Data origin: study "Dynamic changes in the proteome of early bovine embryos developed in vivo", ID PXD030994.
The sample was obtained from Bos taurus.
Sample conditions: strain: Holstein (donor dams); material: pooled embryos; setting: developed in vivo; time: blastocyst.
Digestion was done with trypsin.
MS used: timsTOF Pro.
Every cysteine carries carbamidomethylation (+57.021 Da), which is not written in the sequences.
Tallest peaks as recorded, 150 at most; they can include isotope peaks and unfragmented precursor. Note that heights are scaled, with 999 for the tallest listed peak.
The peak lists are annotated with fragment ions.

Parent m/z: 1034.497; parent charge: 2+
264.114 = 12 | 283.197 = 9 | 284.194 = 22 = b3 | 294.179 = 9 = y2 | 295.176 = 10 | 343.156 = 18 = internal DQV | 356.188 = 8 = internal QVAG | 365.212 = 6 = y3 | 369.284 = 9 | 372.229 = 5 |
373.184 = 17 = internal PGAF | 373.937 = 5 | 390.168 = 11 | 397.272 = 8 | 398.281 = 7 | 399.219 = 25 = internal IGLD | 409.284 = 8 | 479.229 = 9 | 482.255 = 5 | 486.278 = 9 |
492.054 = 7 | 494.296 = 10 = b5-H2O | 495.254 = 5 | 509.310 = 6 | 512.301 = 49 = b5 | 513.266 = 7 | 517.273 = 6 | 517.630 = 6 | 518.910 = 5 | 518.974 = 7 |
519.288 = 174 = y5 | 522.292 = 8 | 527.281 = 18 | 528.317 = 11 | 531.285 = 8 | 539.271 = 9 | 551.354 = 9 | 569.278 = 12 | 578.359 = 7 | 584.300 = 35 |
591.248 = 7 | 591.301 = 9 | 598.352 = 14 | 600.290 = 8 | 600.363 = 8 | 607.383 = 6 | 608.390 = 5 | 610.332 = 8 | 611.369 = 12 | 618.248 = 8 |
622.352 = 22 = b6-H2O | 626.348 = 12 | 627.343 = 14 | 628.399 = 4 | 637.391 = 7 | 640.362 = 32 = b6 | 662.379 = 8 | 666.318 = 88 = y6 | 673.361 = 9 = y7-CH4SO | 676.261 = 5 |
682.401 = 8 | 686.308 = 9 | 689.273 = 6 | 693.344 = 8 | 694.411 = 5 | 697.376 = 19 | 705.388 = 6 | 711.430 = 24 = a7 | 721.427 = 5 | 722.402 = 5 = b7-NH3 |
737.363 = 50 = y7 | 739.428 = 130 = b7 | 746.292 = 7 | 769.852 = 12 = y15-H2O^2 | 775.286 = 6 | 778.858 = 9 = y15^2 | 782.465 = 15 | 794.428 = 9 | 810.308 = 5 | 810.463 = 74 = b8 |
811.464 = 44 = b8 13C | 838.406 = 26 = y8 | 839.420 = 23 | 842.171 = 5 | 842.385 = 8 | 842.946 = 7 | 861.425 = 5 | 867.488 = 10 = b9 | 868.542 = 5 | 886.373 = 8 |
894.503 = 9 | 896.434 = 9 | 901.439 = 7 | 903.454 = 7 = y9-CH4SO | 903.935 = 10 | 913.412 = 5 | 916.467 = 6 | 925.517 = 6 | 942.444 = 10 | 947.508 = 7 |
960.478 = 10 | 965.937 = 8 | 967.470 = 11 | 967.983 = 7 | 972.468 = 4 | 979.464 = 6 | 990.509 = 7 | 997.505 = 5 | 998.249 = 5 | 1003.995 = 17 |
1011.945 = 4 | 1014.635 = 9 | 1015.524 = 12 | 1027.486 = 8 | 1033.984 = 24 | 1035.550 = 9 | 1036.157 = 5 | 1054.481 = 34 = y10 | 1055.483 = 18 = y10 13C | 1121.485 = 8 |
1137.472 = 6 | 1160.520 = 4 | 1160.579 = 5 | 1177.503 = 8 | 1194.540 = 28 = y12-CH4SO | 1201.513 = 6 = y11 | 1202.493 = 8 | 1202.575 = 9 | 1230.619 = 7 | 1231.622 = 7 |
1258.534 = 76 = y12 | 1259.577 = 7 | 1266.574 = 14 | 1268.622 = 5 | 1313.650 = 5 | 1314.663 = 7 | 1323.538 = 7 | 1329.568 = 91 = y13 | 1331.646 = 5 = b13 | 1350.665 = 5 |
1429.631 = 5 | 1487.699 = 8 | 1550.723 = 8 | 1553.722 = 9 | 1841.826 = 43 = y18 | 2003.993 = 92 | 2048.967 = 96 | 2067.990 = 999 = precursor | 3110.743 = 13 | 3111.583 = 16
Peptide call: IIGLDQVAGM[Oxidation]SETAM[Oxidation]PGAFK
Probability: 99%
Modified residues: oxidation on M10 and oxidation on M15; Theoretical neutral mass: 2067.0017 Da; Bond coverage: 14 of 19; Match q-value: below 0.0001; From protein: Myosin-9 (MYH9, F1MQ37); Residues: 618-637; Protein's organism: Bos taurus; Order not fixed by the main ion series: L4-D5, S11-E12, P16-G17, F19-K20